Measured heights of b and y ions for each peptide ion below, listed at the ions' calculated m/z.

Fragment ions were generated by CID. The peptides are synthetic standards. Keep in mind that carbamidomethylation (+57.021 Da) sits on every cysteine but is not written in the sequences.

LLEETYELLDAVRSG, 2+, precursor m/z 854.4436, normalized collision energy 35
(773.412, 100) (b13++), (604.305, 49) (y6+), (1389.715, 36) (b12+), (319.172, 34) (y3+), (717.389, 33) (y7+),
(1104.582, 29) (b9+), (991.498, 21) (b8+), (830.473, 18) (y8+), (959.516, 18) (y9+), (816.928, 16) (b14++),
(1122.579, 15) (y10+), (489.278, 15) (y5+), (1290.646, 14) (b11+), (1219.609, 12) (b10+), (418.241, 10) (y4+),
(1223.627, 8) (y11+), (749.372, 8) (b6+), (878.414, 8) (b7+), (586.308, 7) (b5+), (1352.669, 5) (y12+),
(1481.712, 3) (y13+), (741.360, 3) (y13++), (485.261, 3) (b4+), (356.218, 1) (b3+), (1545.816, 1) (b13+),
(359.198, 1) (y7++), (612.317, 1) (y11++), (480.261, 1) (y9++), (1594.796, 1) (y14+), (676.838, 1) (y12++),
(561.793, 1) (y10++)

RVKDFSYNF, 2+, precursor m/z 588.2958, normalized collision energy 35
(505.756, 100) (b8++), (499.299, 90) (b4+), (896.462, 83) (b7+), (646.367, 30) (b5+), (280.129, 29) (y2+),
(677.293, 26) (y5+), (733.399, 18) (b6+), (384.272, 13) (b3+), (448.735, 12) (b7++), (443.193, 12) (y3+),
(256.177, 11) (b2+), (530.225, 9) (y4+), (510.245, 6) (y8++), (1010.505, 5) (b8+), (460.711, 4) (y7++),
(920.415, 3) (y7+), (367.203, 2) (b6++), (1019.483, 2) (y8+), (792.320, 1) (y6+), (250.153, 1) (b4++),
(166.086, 1) (y1+)

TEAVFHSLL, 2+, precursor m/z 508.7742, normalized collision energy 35
(786.451, 100) (y7+), (231.098, 49) (b2+), (443.227, 42) (b8++), (885.446, 41) (b8+), (616.345, 38) (y5+),
(715.414, 22) (y6+), (302.135, 21) (b3+), (401.203, 15) (b4+), (469.277, 9) (y4+), (685.330, 7) (b6+),
(772.362, 5) (b7+), (393.729, 4) (y7++), (386.685, 4) (b7++), (548.271, 2) (b5+), (332.218, 2) (y3+),
(245.186, 2) (y2+), (915.493, 1) (y8+), (458.250, 1) (y8++), (343.169, 1) (b6++), (235.142, 1) (y4++),
(358.211, 1) (y6++)

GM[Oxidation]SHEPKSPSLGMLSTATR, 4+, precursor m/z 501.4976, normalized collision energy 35
(558.198, 100) (b5+), (418.718, 35) (y8++), (490.236, 15) (b14+++), (678.308, 14) (b13++), (452.541, 12) (b13+++),
(519.246, 12) (b15+++), (448.251, 7) (y4+), (535.283, 5) (y5+), (525.612, 5) (y15+++), (734.850, 4) (b14++),
(347.204, 3) (y3+), (484.219, 3) (b9++), (576.608, 2) (b17+++), (648.367, 2) (y6+), (610.290, 1) (b18+++),
(276.167, 1) (y2+), (324.687, 1) (y6++), (649.320, 1) (y18+++), (552.929, 1) (b16+++), (450.247, 1) (y13+++),
(408.861, 1) (b12+++), (175.119, 1) (y1+), (268.145, 1) (y5++), (778.366, 1) (b15++), (224.629, 1) (y4++),
(584.277, 1) (b11++), (567.303, 1) (y11++), (475.260, 1) (y9++), (435.692, 1) (b8++), (856.443, 1) (y16++),
(392.176, 1) (b7++), (723.393, 1) (y14++), (787.914, 1) (y15++), (323.148, 1) (b9+++), (352.159, 1) (b10+++),
(390.208, 1) (y7++), (292.096, 1) (b3+), (864.408, 1) (b17++), (779.408, 1) (y7+), (655.250, 1) (b6+),
(205.064, 1) (b2+), (1036.546, 1) (y10+), (836.429, 1) (y8+), (870.377, 1) (b8+), (1167.546, 1) (b11+),
(914.932, 1) (b18++), (967.430, 1) (b9+), (1355.608, 1) (b13+), (290.797, 1) (b8+++)